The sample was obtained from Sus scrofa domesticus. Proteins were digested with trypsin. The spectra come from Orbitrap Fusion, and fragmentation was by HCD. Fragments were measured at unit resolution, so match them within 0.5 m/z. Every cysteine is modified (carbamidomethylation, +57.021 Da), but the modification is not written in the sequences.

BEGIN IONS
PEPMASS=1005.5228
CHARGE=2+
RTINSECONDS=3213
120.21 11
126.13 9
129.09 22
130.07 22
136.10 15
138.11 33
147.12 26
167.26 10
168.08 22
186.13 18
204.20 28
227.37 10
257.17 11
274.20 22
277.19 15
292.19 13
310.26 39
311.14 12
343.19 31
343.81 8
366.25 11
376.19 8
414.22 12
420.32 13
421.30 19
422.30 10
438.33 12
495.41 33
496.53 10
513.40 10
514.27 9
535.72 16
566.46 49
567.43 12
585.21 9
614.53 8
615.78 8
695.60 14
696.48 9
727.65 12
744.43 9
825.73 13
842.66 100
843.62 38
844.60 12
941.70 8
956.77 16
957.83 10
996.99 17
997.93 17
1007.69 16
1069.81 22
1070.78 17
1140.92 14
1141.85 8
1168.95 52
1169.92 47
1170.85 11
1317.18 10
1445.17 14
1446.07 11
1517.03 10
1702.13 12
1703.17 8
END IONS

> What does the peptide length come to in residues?
It contains 19 residues.

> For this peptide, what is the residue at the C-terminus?
K, lysine.

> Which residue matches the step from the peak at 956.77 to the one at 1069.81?
The two peaks differ by 113.04; this matches leucine or isoleucine (L/I), residue mass 113.08.

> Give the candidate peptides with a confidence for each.
- RADAVTLDGGLVFEAGQYK [99%]

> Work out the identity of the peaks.
147.12 (y_1 +K), 310.26 (y_2 +Y), 438.33 (y_3 +Q), 495.41 (y_4 +G), 566.46 (y_5 +A), 695.60 (y_6 +E), 941.70 (y_8 +VF), 1168.95 (y_11 +GGL), 343.19 (b_3 +RAD), 414.22 (b_4 +A), 513.40 (b_5 +V), 614.53 (b_6 +T), 727.65 (b_7 +L), 956.77 (b_10 +DGG), 1069.81 (b_11 +L), 535.72 (b_11²⁺), 1445.17 (b_14 +VFE), 420.32 (y_3-H2O), 585.21 (y_11²⁺ or b_12²⁺), 842.66 (y_7 or b_8), 996.99 (prec-H2O²⁺), 120.21 (F immonium), 136.10 (Y immonium), 567.43 (y_5 13C), 957.83 (b_10 13C), 1070.78 (b_11 13C), 1169.92 (y_11 13C), 1446.07 (b_14 13C)

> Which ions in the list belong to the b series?
b3, b4, b5, b6, b7, b10, b11 and b14.